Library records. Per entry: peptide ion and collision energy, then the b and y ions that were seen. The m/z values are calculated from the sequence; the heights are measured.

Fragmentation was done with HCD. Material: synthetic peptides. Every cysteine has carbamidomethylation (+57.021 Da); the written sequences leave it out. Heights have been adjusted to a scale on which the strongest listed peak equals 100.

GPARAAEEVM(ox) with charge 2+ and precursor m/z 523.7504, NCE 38
155.08 4 b2
166.05 100 y1
226.12 2 b3
265.12 13 y2
327.17 3 b7^2
382.22 4 b4
391.69 3 b8^2
453.26 2 b5
653.34 19 b7
782.38 83 b8
881.45 36 b9

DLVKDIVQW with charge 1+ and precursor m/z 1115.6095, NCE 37
205.10 1 y1
229.12 94 b2
328.19 27 b3
333.16 2 y2
456.28 31 b4
571.31 100 b5
684.39 17 b6
783.46 2 b7
788.43 2 y6

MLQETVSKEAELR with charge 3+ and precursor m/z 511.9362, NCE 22
175.12 1 y1
245.13 16 b2
288.20 4 y2
373.19 2 b3
416.73 4 y7^2
459.24 1 b8^2
466.26 2 y8^2
488.28 3 y4
502.23 1 b4
516.79 7 y9^2
523.76 1 b9^2
559.28 1 b10^2
581.31 17 y10^2
617.33 4 y5
623.80 1 b11^2
645.34 100 y11^2
701.88 46 y12^2
745.42 1 y6
832.45 1 y7
1032.57 1 y9

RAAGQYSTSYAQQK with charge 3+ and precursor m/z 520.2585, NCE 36
147.11 5 y1
228.15 2 b2
242.63 3 b5^2
275.17 10 y2
299.18 7 b3
319.17 1 y5^2
324.17 2 b6^2
356.20 20 b4
367.68 3 b7^2
403.23 6 y3
474.27 26 y4
484.26 100 b5
637.33 17 y5
647.33 26 b6
724.36 22 y6
734.36 7 b7
825.41 14 y7
835.41 2 b8
912.44 7 y8
922.44 2 b9
1075.51 1 y9